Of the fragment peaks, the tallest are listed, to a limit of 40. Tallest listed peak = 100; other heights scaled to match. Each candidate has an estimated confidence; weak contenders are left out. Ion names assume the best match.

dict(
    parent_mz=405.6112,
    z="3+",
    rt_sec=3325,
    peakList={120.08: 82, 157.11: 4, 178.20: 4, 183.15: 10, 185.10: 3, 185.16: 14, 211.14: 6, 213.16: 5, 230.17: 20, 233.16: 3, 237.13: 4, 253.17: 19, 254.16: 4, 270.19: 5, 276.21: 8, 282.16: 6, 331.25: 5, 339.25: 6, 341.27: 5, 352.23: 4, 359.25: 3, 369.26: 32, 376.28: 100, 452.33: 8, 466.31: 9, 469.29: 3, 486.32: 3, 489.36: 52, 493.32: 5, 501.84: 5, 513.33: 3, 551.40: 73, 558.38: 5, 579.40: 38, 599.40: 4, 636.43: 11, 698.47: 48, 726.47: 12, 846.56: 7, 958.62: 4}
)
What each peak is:
m/z 376.28: y1
m/z 489.36: y2
m/z 636.43: y3
m/z 846.56: y5
m/z 501.84: y6²⁺
m/z 558.38: y7²⁺
m/z 213.16: b2
m/z 369.26: b3
m/z 466.31: b4
m/z 579.40: b5
m/z 726.47: b6
m/z 359.25: y1-NH3
m/z 493.32: y6-NH3²⁺
m/z 352.23: b3-NH3
m/z 185.16: a2
m/z 341.27: a3
m/z 551.40: a5
m/z 698.47: a6
m/z 183.15: int. PL-CO
m/z 211.14: int. PL
m/z 254.16: int. RP
m/z 270.19: int. IR
m/z 120.08: immonium F
m/z 230.17: intact tag
Top candidate: VIRPLFLK[+229.1629] (99%)
Calculated monoisotopic mass: 1213.8114 Da
Bond coverage: 7 of 7
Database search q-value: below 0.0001
Source protein: Receptor expression-enhancing protein 6 (Reep6, Q9JM62)
Position in protein: 139-146
Protein's organism: Mus musculus

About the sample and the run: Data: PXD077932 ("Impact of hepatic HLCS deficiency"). Source species: Mus musculus. The sample: run type: fraction series; material: liver; genotype: Hlcs floxed; time: 24 h fasted; tmt mix: eGFP-injected control and iCre-injected Hlcs liver knockout; fraction: 12. Digestion was done with trypsin. Spectra from Orbitrap Fusion Lumos, fragmentation method HCD.